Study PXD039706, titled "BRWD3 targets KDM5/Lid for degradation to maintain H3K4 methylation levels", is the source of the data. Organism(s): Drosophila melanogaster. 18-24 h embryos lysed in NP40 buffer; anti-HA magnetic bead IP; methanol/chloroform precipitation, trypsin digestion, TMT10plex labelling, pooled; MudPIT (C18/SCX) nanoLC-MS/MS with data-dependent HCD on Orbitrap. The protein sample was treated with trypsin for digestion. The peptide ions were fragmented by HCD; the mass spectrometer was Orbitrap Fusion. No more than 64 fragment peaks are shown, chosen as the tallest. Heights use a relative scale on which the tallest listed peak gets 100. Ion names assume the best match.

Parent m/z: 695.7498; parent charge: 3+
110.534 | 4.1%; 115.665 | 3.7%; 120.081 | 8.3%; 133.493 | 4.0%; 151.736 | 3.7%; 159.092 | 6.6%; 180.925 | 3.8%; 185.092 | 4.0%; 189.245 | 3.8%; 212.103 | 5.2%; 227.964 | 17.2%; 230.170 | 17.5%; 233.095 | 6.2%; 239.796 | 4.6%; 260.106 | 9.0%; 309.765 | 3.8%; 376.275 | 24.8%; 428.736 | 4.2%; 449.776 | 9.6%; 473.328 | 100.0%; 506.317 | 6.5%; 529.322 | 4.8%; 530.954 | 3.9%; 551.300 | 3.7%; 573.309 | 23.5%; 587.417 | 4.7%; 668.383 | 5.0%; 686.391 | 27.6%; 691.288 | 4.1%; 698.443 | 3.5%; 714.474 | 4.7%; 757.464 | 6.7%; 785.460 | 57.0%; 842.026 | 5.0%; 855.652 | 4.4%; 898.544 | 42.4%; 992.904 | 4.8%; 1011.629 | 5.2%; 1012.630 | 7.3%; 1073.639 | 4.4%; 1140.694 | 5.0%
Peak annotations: 376.275 y1 +K[+229.1629] | 473.328 y2 +P | 714.474 y4 +QI | 573.309 b3 +[+229.1629]-IDD | 686.391 b4 +I | 785.460 b5 +V | 898.544 b6 +L | 1011.629 b7 +L | 668.383 b4-H2O | 757.464 a5 | 233.095 internal TM | 260.106 internal MQ | 230.170 tag ion
Leading candidate: [+229.1629]-IDDIVLLGATMQIPK[+229.1629], 99%
Mods: a TMT 6/10/11-plex tag on the N-terminus and a TMT 6/10/11-plex tag on K15
Elemental formula: C89[13C]8H167N19[15N]2O26S
Precursor mass error: -2.2 ppm
Matched intensity: 69%